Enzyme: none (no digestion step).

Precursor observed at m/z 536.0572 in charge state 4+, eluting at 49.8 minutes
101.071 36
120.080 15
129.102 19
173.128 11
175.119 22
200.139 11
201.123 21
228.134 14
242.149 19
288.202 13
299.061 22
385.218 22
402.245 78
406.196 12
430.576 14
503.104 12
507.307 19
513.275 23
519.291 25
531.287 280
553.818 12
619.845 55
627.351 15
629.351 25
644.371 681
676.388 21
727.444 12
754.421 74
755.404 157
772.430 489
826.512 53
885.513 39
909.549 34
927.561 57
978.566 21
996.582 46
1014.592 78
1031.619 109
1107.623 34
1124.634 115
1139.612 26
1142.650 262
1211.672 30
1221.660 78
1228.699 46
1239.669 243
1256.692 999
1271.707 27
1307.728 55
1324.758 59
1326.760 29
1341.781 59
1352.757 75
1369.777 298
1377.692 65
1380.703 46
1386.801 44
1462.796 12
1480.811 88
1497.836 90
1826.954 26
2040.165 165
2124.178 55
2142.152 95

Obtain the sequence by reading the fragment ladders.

The neutral mass calculated from the precursor m/z 536.0572 and charge 4+ is 2140.200 Da.

In the y series, reading runs from the C-terminus and begins at water plus a proton (19.018):
y1 175.119: +156.101 = R
y2 288.202: +113.083 = L/I
y3 402.245: +114.043 = N
y4 531.287: +129.042 = E
y5 644.371: +113.084 = L/I
y6 772.430: +128.059 = Q
y7 885.513: +113.083 = L/I
From the final y ion to the full peptide (MH+): 1255.69 = a gap (residues unknown)

From the N-terminus, the b series, with one proton (1.007) as its origin:
b ion 385.218: +384.211 = a gap (residues unknown)
b ion 727.444: +342.226 = a gap (residues unknown)
b ion 826.512: +99.068 = V
b ion 927.561: +101.049 = T
b ion 1014.592: +87.031 = S
b ion 1142.650: +128.058 = Q
b ion 1256.692: +114.042 = N
b ion 1369.777: +113.085 = L/I
b ion 1497.836: +128.059 = Q

Partial sequence: [384.211][342.226]VTSQNLQLENLR. L is written for L/I.

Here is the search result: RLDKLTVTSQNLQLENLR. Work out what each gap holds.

Gap 384.211 -> RLD (384.212)
Gap 342.226 -> KLT (342.227)
Its calculated mass is 2140.196 Da, and the precursor gives 2140.200.

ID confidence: near certain
Peak labels: 1256.692 (b11), 644.371 (y5), 772.430 (y6), 1369.777 (b12), 531.287 (y4), 1142.650 (b10), 1239.669 (b11-17), 755.404 (y6-17), 1124.634 (b10-18), 1497.836 (b13), 1480.811 (b13-17), 1014.592 (b9), 402.245 (y3), 1352.757 (b12-17), 754.421 (y6-18), 1341.781 (a12), 927.561 (b8), 619.845 (b11-18^2), 826.512 (b7), 996.582 (b9-18), 1228.699 (a11), 885.513 (y7), 101.071 (Q immonium), 909.549 (b8-18), 513.275 (y4-18), 175.119 (y1), 385.218 (b3), 676.388 (b12-18^2), 201.123 (TV internal), 242.149 (LQ internal), 627.351 (y5-17), 228.134 (NL internal), 288.202 (y2), 727.444 (b6), 200.139 (NL-28 internal), 173.128 (TV-28 internal)